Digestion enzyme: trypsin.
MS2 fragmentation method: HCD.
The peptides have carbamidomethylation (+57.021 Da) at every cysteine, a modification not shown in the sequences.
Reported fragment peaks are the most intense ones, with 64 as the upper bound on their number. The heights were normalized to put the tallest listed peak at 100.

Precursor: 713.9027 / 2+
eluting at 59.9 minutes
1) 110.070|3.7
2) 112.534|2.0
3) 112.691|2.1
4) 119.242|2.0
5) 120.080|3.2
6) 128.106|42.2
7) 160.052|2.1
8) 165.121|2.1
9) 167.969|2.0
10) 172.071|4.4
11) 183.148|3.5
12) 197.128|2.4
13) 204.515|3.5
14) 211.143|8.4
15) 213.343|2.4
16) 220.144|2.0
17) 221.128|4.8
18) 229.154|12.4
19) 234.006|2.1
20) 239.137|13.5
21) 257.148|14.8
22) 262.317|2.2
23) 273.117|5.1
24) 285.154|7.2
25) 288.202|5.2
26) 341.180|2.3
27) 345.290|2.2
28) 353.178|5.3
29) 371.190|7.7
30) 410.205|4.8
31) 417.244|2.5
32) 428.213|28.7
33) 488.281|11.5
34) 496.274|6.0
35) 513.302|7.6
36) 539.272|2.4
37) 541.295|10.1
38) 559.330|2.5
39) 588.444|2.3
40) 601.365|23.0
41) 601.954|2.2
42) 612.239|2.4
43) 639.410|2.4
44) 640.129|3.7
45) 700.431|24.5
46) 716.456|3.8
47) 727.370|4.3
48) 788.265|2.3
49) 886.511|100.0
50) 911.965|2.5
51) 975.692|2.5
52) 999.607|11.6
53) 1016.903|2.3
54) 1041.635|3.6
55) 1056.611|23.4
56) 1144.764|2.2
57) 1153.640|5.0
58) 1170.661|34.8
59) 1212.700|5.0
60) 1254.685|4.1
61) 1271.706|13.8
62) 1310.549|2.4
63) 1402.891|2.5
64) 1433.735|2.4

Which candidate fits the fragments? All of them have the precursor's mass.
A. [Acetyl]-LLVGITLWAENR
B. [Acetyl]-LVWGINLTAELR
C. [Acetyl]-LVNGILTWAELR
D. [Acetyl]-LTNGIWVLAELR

Option D.

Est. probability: 0.99
Assigned peaks:
128.106: a1
172.071: internal NG
229.154: a2
239.137: b2-H2O
257.148: b2
273.117: internal TNG
285.154: internal NGI
288.202: y2
353.178: b3-H2O
371.190: b3
410.205: b4-H2O
417.244: y3
428.213: b4
488.281: y4
513.302: a5
541.295: b5
601.365: y5
700.431: y6
727.370: b6
886.511: y7
1056.611: y9
1153.640: y10-NH3
1170.661: y10
1254.685: y11-NH3
1271.706: y11